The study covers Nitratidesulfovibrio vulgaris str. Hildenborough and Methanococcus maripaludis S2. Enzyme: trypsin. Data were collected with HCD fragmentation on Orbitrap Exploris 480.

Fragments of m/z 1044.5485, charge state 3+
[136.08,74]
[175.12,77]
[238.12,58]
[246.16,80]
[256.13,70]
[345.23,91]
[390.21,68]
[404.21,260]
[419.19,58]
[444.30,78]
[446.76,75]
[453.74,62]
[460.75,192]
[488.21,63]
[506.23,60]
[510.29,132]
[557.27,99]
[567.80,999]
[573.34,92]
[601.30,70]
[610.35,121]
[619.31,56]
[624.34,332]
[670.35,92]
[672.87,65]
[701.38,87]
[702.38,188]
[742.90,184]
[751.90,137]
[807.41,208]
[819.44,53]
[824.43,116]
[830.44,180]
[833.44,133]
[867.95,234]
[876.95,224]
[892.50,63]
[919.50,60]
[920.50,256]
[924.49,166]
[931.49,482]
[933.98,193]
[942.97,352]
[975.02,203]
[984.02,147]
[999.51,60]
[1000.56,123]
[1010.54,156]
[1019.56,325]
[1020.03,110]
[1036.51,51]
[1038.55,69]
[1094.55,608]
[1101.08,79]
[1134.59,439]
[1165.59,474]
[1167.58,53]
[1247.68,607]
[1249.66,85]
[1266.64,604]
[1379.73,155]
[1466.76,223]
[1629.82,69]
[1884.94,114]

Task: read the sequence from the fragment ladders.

The precursor at m/z 1044.5485 with charge 3+ has a neutral mass of 3130.624 Da.

From a start of water plus a proton (19.018), the y ions read from the C-terminal end:
y1 175.12: +156.10 = R
y2 246.16: +71.04 = A
y3 345.23: +99.07 = V
y4 444.30: +99.07 = V
y5 573.34: +129.04 = E
y6 702.38: +129.04 = E
y7 830.44: +128.06 = Q
y8 931.49: +101.05 = T
y9 1094.55: +163.06 = Y
y10 1165.59: +71.04 = A
y11 1266.64: +101.05 = T
y12 1379.73: +113.09 = L/I
y13 1466.76: +87.03 = S
y14 1629.82: +163.06 = Y
y? 1884.94: +255.12 = an unresolved gap
Remainder from the last y ion to MH+: 1246.69 = an unresolved gap

b ions in order from the N-terminus, measured from a proton (1.007):
b? 557.27: +556.26 = an unresolved gap
b? 670.35: +113.08 = L/I
b? 807.41: +137.06 = H
b? 920.50: +113.09 = L/I
b? 1134.59: +214.09 = tentatively D + V, order unknown
b? 1247.68: +113.09 = L/I

Reading, N- to C-terminus: [556.26]LHL[214.09]L[255.12]YSLTAYTQEEVVAR (unresolved stretches are given as masses). Mass does not tell L from I, so L stands for either.

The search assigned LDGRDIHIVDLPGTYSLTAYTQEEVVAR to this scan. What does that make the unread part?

556.26 Da is LDGRD, whose residues add up to 556.261.
214.09 Da is VD, whose residues add up to 214.095.
255.12 Da is PGT, whose residues add up to 255.122.
Peptide mass: 3130.593 Da (calculated).

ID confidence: very high, 99%
Interpreted peaks:
immonium Y 136.08
y1 175.12
internal PGT-H2O 238.12
y2 246.16
internal PGT 256.13
y3 345.23
b7++ 404.21
internal PGTY 419.19
y4 444.30
b8++ 460.75
internal PGTYS 506.23
b9++ 510.29
b5 557.27
b10++ 567.80
y5 573.34
internal PGTYSL 619.31
b11++ 624.34
b6 670.35
b12++ 672.87
b13++ 701.38
y6 702.38
b14-H2O++ 742.90
b14++ 751.90
b7 807.41
b15-H2O++ 824.43
y7 830.44
b15++ 833.44
b16-H2O++ 867.95
b16++ 876.95
a8 892.50
b8 920.50
b17-H2O++ 924.49
y8 931.49
y17++ 942.97
b18-H2O++ 975.02
b18++ 984.02
y18++ 999.51
b19-H2O++ 1010.54
y9 1094.55
b20++ 1101.08
b10 1134.59
y10 1165.59
b11 1247.68
y11 1266.64
y12 1379.73
y13 1466.76
y14 1629.82
y17 1884.94